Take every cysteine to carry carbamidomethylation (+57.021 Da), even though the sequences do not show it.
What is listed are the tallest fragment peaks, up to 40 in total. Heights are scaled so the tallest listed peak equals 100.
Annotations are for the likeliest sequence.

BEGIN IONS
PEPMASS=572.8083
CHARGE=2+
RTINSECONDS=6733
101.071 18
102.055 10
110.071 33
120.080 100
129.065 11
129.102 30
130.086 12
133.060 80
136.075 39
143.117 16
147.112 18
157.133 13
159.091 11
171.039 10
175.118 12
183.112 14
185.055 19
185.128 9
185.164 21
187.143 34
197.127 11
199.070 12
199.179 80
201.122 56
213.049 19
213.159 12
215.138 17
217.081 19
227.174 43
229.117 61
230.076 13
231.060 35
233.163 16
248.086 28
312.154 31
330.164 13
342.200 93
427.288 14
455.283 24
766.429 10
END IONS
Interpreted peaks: y1 +N at 133.06 | y2 +D at 248.09 | b2 +II at 227.17 | b3 +D at 342.20 | b4 +L at 455.28 | y2-18 at 230.08 | y2-17 at 231.06 | b7-18 at 766.43 | a2 at 199.18 | a4 at 427.29 | internal-LDT-18 at 312.15 | internal-LDT at 330.16
Match: IIDLLDTLDN [secure]
Mods: none
Elemental formula: C50H85N11O19
Intensity explained: 41%
Cleavages seen: 5 of 9
Protein match: BMA-WAPL-1 (bma-wapl-1, A0A0H5SBG6)
Protein's organism: Brugia malayi
Precursor neutral mass: 1143.602 Da

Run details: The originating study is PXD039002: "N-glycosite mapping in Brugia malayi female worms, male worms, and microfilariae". The sample comes from Brugia malayi. Recorded for this sample: material: microfilariae; time: microfilariae; treatment: PNGase F deglycosylation in 18O water; extract: total tryptic peptides (no enrichment). The digesting enzyme was trypsin. The peptide ions were fragmented by HCD; the mass spectrometer was Q Exactive.